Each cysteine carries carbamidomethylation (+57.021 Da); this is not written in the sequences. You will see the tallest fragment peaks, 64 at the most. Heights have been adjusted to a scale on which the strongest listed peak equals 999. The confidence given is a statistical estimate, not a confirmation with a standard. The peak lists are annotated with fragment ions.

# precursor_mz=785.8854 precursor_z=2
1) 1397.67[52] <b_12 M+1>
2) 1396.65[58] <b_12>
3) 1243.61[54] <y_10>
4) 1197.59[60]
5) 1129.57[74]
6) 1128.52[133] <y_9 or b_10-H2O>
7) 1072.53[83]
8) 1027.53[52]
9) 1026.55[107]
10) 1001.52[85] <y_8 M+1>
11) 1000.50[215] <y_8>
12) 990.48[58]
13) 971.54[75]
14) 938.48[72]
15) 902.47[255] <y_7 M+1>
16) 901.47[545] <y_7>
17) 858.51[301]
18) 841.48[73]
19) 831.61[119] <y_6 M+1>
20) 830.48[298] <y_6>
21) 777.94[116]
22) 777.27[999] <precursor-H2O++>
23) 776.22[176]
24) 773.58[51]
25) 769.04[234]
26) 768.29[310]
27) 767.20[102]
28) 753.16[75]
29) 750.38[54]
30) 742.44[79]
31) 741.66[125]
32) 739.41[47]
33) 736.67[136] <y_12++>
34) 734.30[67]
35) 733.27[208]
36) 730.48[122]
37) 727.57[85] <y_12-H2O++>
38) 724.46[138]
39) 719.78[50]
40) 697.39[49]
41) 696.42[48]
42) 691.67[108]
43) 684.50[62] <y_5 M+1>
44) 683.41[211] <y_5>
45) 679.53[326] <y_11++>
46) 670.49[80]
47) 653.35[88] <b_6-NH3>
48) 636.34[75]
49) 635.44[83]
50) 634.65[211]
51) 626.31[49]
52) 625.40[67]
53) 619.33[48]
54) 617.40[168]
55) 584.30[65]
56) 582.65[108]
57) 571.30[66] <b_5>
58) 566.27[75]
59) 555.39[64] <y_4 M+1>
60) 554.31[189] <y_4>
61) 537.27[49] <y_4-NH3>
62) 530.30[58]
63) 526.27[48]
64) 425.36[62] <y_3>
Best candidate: VNNDQVAFEELHR
Estimated probability: 0.99
Next best: none
Error: +1.7 ppm
Bonds covered: 10 of 12
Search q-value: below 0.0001
Precursor neutral mass: 1569.756 Da
Order not fixed by the main ion series: D4-Q5, L11-H12

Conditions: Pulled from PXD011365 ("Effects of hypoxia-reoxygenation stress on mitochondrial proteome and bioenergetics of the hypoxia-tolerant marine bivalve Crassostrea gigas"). The sample material stems from Magallana gigas. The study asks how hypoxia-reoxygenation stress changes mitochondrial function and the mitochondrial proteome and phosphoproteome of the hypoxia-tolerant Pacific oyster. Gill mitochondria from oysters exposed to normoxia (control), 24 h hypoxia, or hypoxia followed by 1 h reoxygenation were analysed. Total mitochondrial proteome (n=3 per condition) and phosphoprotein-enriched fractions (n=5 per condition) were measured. Sample conditions: material: gill mitochondria; extract: phosphoprotein-enriched mitochondrial proteins. Protease for the digest: trypsin. Expect fragment mass errors of up to 0.5 m/z.